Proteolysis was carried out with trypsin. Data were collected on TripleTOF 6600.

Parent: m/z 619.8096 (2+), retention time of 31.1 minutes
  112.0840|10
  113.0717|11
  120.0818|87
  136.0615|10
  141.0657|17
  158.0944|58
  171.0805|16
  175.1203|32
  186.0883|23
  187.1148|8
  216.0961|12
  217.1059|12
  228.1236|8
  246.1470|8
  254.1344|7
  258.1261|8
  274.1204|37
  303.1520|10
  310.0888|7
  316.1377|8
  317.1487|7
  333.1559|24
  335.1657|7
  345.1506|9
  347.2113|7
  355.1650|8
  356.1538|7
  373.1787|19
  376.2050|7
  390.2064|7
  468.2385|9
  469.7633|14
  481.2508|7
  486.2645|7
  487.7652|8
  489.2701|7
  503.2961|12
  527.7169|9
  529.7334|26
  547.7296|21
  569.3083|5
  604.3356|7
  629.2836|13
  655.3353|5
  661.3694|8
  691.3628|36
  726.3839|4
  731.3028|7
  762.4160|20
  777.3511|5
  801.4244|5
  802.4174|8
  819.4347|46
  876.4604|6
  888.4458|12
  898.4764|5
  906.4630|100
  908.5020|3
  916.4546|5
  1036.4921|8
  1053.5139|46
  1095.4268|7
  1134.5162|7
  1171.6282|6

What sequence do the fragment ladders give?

The precursor's neutral mass is 1237.605 Da, given m/z 619.8096 and charge 2+.

y-ion ladder, read starting at the C-terminus, from H2O plus a proton (19.018):
y1 175.1203: +156.1025 = R
y3 390.2064: +215.0861 = possibly N + T, or Q + S (order not shown)
y4 503.2961: +113.0897 = L/I
y5 604.3356: +101.0395 = T
y6 691.3628: +87.0272 = S
y7 762.4160: +71.0532 = A
y8 819.4347: +57.0187 = G
y9 906.4630: +87.0283 = S
y10 1053.5139: +147.0509 = F
Mass difference, last y ion to MH+: 185.10 = possibly A + N, or G + K, or G + Q (order not shown)

b series read N-terminus first; origin at a proton (1.007):
b2 186.0883: +185.0810 = possibly A + N, or G + Q (order not shown)
b3 333.1559: +147.0676 = F

That gives {185.0810}FSGASTL{215.0861}R; these steps do not settle the rest. Mass does not tell L from I, so L stands for either.

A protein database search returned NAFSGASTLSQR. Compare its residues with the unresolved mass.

185.0810 Da is NA, whose residues add up to 185.080.
215.0861 Da is SQ, whose residues add up to 215.091.
The peptide's calculated mass is 1237.605 Da.

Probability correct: 99%
Annotated peaks: {"120.08": "immonium F", "158.09": "a2", "175.12": "y1", "186.09": "b2", "216.10": "internal-SQ", "333.16": "b3", "373.18": "y3-17", "390.21": "y3", "486.26": "y4-17", "503.30": "y4", "604.34": "y5", "691.36": "y6", "762.42": "y7", "801.42": "y8-18", "802.42": "y8-17", "819.43": "y8", "888.45": "y9-18", "906.46": "y9", "1036.49": "y10-17", "1053.51": "y10"}